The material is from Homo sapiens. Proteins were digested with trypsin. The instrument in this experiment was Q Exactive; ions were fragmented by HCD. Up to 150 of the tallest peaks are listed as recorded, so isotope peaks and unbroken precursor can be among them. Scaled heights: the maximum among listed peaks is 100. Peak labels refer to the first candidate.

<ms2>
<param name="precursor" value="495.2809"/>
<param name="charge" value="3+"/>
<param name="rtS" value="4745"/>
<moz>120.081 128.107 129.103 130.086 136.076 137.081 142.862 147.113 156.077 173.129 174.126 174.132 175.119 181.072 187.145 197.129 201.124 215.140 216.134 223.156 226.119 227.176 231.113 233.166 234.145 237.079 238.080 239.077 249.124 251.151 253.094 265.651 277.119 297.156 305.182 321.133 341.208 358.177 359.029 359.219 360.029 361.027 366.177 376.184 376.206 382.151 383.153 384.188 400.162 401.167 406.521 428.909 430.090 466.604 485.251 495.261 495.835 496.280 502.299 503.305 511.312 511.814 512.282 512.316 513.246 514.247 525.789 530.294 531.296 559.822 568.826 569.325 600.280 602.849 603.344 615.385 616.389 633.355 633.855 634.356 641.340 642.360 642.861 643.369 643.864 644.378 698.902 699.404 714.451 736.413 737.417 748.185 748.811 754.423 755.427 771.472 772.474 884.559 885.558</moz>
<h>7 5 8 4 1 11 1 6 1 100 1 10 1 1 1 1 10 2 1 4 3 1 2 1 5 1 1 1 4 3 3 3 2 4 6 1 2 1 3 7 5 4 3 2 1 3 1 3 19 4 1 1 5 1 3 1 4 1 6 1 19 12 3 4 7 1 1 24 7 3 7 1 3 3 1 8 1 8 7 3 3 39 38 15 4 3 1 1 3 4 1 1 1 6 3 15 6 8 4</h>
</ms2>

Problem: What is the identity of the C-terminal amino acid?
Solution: Lysine, i.e. K.

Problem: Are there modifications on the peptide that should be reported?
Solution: Negative.

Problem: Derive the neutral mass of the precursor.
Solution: Applying (m/z − 1.00728) × 3 yields 1482.821 Da.

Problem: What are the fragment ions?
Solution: 147.113 -> y1 +K; 234.145 -> y2 +S; 305.182 -> y3 +A; 530.294 -> y5 +PQ; 265.651 -> y5++; 771.472 -> y7 +KL; 884.559 -> y8 +I; 511.312 -> y9++ +H; 568.826 -> y10++ +D; 642.360 -> y11++ +F; 698.902 -> y12++ +I; 201.124 -> b2 +SI; 600.280 -> b5 +FDH; 129.103 -> y1-H2O; 130.086 -> y1-NH3; 216.134 -> y2-H2O; 512.282 -> y5-H2O; 559.822 -> y10-H2O++; 633.355 -> y11-H2O++; 173.129 -> a2; 223.156 -> int HI-CO; 226.119 -> int PQ; 251.151 -> int HI; 253.094 -> int DH; 297.156 -> int PQA; 366.177 -> int DHI; 384.188 -> int PQAS; 400.162 -> int FDH; 513.246 -> int IFDH; 120.081 -> F immonium; 174.132 -> a2 isotope; 401.167 -> int FDH isotope; 511.814 -> y9++ isotope; 512.316 -> y9++ 2nd isotope; 514.247 -> int IFDH isotope; 531.296 -> y5 isotope; 569.325 -> y10++ isotope; 633.855 -> y11-H2O++ isotope; 634.356 -> y11-H2O++ 2nd isotope; 642.861 -> y11++ isotope; 699.404 -> y12++ isotope; 772.474 -> y7 isotope; 885.558 -> y8 isotope

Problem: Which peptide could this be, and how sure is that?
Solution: SIFDHIKLPQASK
Reliability: very strong, 99%

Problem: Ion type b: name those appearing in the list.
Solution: b2 and b5.

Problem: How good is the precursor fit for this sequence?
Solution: The theoretical m/z is 495.2804, which gives an error of +0.9 ppm.

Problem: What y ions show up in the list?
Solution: y1, y2, y3, y5, y7, y8, y9, y10, y11 and y12.